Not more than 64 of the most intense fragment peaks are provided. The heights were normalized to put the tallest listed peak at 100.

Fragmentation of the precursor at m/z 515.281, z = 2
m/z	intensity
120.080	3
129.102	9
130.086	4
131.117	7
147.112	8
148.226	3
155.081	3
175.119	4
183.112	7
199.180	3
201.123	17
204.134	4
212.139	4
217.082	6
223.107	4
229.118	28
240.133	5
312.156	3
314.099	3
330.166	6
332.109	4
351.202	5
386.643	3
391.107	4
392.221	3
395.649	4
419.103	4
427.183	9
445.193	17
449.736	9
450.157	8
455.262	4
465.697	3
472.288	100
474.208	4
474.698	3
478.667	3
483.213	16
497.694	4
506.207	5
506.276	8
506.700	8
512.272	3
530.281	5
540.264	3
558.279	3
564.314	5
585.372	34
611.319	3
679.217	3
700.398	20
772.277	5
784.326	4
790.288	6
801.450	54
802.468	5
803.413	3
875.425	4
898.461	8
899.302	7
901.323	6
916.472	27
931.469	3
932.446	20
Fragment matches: y1 +R (175.119); y4 +PSL (472.288); y5 +I (585.372); y6 +D (700.398); y7 +T (801.450); y8 +D (916.472); b2 +LD (229.118); b3 +T (330.166); b4 +D (445.193); b5 +I (558.279); y4-NH3 (455.262); y7-H2O^2 (392.221); y8-H2O (898.461); y8-H2O^2 (449.736); b3-H2O (312.156); b4-H2O (427.183); b5-H2O (540.264); a2 (201.123); a5 (530.281); prec-H2O^2 (506.276); DT internal (217.082); DTD-H2O internal (314.099); DTD internal (332.109)
Matches:
1) LDTDIPSLR 99%
PTMs: none; Chemical formula: C44H76N12O16; Theoretical neutral mass: 1028.5502 Da; Intensity explained: 63%; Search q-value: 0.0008; Measured neutral mass: 1028.547 Da

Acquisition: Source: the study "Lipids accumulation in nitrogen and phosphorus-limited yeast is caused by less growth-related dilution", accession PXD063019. Organisms in this study: Yarrowia lipolytica and Rhodotorula toruloides. Conditions of this sample: strain: IFO0880; material: cells; method: label-free data-dependent acquisition, Orbitrap Fusion Lumos. The digest was prepared with trypsin. How were the ions fragmented? By HCD.